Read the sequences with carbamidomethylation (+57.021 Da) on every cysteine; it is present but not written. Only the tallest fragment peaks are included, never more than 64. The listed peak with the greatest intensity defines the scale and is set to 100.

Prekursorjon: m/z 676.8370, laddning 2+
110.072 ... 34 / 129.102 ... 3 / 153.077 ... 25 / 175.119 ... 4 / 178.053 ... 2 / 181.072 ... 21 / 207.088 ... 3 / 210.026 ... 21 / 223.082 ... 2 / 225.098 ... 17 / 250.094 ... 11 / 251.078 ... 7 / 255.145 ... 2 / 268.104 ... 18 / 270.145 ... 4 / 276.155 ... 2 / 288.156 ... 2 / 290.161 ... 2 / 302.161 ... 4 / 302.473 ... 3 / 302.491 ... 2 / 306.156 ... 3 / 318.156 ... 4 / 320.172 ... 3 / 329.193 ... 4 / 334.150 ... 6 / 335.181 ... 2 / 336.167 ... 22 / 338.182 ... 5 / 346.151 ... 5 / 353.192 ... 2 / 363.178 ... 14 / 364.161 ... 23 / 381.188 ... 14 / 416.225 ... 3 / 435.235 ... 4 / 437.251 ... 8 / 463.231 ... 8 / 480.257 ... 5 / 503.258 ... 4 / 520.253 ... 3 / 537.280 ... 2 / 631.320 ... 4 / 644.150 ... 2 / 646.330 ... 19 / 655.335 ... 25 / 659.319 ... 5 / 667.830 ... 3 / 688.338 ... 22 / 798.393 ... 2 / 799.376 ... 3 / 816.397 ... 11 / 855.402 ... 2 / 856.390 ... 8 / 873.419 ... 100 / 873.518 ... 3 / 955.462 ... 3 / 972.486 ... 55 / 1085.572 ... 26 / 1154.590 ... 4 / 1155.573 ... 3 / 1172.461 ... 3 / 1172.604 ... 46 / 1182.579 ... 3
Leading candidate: [Carbamyl]-HSLVGQGQSSGPR
Estimated confidence: 90%
Theoretical neutral mass: 1351.6593 Da; Error: +0.1 ppm; Cleavages seen: 11 of 12; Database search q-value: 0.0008; Taxon: Homo sapiens; Residues the ladder does not order: G11-P12
Ions assigned:
mz,ion
110.072,imm. H
153.077,a1
175.119,y1
181.072,b1
250.094,b2-H2O
255.145,y2-NH3
268.104,b2
329.193,y3
353.192,a3
363.178,b3-H2O
381.188,b3
416.225,y4
480.257,b4
503.258,y5
537.280,b5
631.320,y6
667.830,precursor-H2O++
688.338,y7
798.393,y8-H2O
799.376,y8-NH3
816.397,y8
855.402,y9-H2O
856.390,y9-NH3
873.419,y9
955.462,y10-NH3
972.486,y10
1085.572,y11
1154.590,y12-H2O
1155.573,y12-NH3
1172.604,y12

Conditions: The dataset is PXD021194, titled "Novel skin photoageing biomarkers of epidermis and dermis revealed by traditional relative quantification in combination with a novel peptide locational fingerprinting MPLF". The sample was taken from Homo sapiens. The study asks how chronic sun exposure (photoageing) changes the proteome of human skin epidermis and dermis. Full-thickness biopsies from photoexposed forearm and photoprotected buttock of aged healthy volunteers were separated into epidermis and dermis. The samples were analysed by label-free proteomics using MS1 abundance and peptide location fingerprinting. Experimental condition: material: skin epidermis. Proteolysis was carried out with trypsin. Instrument used: Q Exactive. Fragmentation used: HCD.